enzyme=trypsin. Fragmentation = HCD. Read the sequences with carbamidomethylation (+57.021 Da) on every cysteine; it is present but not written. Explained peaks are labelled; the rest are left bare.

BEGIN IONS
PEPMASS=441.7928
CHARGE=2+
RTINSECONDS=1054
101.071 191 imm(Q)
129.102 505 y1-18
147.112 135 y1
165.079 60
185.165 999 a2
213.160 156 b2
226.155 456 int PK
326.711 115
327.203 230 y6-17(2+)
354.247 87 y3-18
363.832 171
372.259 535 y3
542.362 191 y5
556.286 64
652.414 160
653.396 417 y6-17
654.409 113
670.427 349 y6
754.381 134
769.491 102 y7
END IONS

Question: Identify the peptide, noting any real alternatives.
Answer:
  LVQGLPKK: 0.99